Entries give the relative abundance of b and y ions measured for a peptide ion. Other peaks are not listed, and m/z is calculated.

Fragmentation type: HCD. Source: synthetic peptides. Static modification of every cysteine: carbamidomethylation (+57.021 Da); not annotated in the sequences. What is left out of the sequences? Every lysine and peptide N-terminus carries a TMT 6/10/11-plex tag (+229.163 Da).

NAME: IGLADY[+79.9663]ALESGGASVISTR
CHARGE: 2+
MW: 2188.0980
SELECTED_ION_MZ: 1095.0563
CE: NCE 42
    175.1190  539 = y1
    276.1666  130 = y2
    343.2543  709 = b1
    363.1987  260 = y3
    400.2757  999 = b2
    476.2827  210 = y4
    513.3598  579 = b3
    575.3511  100 = y5
    584.3969  250 = b4
    662.3832  100 = y6
    699.4238  749 = b5
    733.4203  70 = y7
    790.4418  90 = y8
    847.4632  160 = y9
    934.4952  350 = y10
    942.4535  190 = b6
    1013.4906  280 = b7
    1063.5378  130 = y11
    1126.5747  120 = b8
    1176.6219  70 = y12
    1247.6591  90 = y13
    1255.6173  80 = b9
    1490.6887  90 = y14

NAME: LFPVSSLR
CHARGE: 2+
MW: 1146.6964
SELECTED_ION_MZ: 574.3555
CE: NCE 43
    175.1190  759 = y1
    288.2030  90 = y2
    329.6978  20 = y6^2
    343.2543  839 = b1
    375.2350  60 = y3
    403.2320  10 = y7^2
    462.2671  80 = y4
    490.3227  999 = b2
    561.3355  50 = y5
    587.3754  70 = b3
    658.3882  360 = y6
    686.4438  150 = b4
    773.4759  110 = b5
    805.4567  260 = y7
    860.5079  90 = b6

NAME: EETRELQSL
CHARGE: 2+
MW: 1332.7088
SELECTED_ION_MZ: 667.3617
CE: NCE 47
    132.1019  458 = y1
    219.1339  259 = y2
    347.1925  82 = y3
    359.2128  999 = b1
    373.2057  435 = b4^2
    423.7376  505 = y7^2
    437.7270  176 = b5^2
    488.2554  976 = b2
    494.2691  94 = b6^2
    558.2983  82 = b7^2
    589.3031  599 = b3
    745.4203  118 = y6
    846.4680  341 = y7
    975.5106  129 = y8

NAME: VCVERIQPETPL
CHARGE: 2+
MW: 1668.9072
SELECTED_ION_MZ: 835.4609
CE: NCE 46
    132.1019  10 = y1
    229.1547  999 = y2
    329.2386  410 = b1
    330.2024  90 = y3
    489.2693  539 = b2
    493.7864  30 = b6^2
    556.2977  20 = y5
    557.8157  30 = b7^2
    588.3377  320 = b3
    606.3420  20 = b8^2
    670.8633  30 = b9^2
    717.3802  280 = b4
    873.4814  40 = b5
    953.5414  30 = y8
    986.5654  20 = b6
    1341.6831  20 = y11

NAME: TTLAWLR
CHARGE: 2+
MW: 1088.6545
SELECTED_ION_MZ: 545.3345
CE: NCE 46
    175.1190  999 = y1
    288.2030  110 = y2
    331.2179  220 = b1
    432.2656  589 = b2
    474.2823  80 = y3
    545.3496  969 = b3
    616.3867  979 = b4
    658.4035  80 = y5
    759.4512  100 = y6
    802.4661  60 = b5

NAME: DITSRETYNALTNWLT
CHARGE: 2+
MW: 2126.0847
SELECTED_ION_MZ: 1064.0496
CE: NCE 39
    120.0655  20 = y1
    233.1496  40 = y2
    345.1971  509 = b1
    458.2812  170 = b2
    559.3289  130 = b3
    598.3115  60 = b8^2
    655.3329  719 = b9^2
    690.8515  869 = b10^2
    747.4036  629 = y6
    797.9174  430 = b12^2
    802.4620  50 = b5
    854.9388  999 = b13^2
    931.5046  40 = b6
    947.9785  90 = b14^2
    1195.6156  30 = b8
    1309.6586  100 = b9
    1380.6957  90 = b10
    1493.7798  70 = b11
    1708.8704  100 = b13

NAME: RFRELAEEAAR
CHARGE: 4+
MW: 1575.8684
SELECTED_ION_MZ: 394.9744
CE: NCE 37
    175.1190  999 = y1
    193.6393  73 = b1^2
    230.4851  134 = b3^3
    246.1561  560 = y2
    273.4993  731 = b4^3
    311.1940  122 = b5^3
    317.1932  901 = y3
    334.8730  73 = b6^3
    345.2241  256 = b3^2
    377.8873  207 = b7^3
    386.2713  37 = b1
    409.7454  280 = b4^2
    420.9015  134 = b8^3
    446.2358  634 = y4
    466.2874  341 = b5^2
    501.8059  195 = b6^2
    566.3273  305 = b7^2
    575.2784  317 = y5
    596.3094  37 = y10^2
    630.8485  207 = b8^2
    646.3155  158 = y6
    759.3995  85 = y7

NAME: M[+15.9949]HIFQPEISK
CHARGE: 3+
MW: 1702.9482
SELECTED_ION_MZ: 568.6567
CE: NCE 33
    232.1575  10 = y2^2
    257.6359  190 = b2^2
    314.1779  519 = b3^2
    376.2757  270 = y1
    377.2056  80 = b1
    387.7121  330 = b4^2
    401.7472  410 = y5^2
    451.7414  529 = b5^2
    463.3078  999 = y2
    500.2678  20 = b6^2
    514.2645  729 = b2
    564.7891  60 = b7^2
    576.3918  659 = y3
    627.3486  270 = b3
    705.4344  200 = y4
    774.4170  220 = b4
    802.4872  829 = y5
    902.4756  130 = b5
    930.5458  20 = y6
    1077.6141  10 = y7

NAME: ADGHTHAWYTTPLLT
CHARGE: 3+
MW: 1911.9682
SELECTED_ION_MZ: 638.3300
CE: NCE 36
    120.0655  130 = y1
    233.1496  200 = y2
    301.2073  20 = b1
    305.6609  20 = b4^2
    356.1848  20 = b5^2
    416.2343  140 = b2
    424.7143  440 = b6^2
    443.2864  50 = y4
    460.2328  999 = b7^2
    473.2557  30 = b3
    553.2725  729 = b8^2
    610.3146  130 = b4
    634.8041  659 = b9^2
    685.3279  100 = b10^2
    711.3623  160 = b5
    735.8518  120 = b11^2
    784.3782  40 = b12^2
    840.9202  30 = b13^2
    848.4212  130 = b6
    919.4584  140 = b7
    1105.5376  50 = b8
    1268.6010  30 = b9

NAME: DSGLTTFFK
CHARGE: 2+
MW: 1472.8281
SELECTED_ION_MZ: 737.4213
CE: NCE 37
    345.1971  999 = b1
    376.2757  969 = y1
    432.2292  370 = b2
    489.2506  769 = b3
    523.3442  819 = y2
    602.3347  819 = b4
    670.4125  619 = y3
    703.3824  669 = b5
    771.4603  490 = y4
    804.4301  619 = b6
    872.5079  509 = y5
    951.4985  410 = b7
    985.5920  110 = y6
    1042.6134  160 = y7
    1098.5669  230 = b8
    1129.6455  370 = y8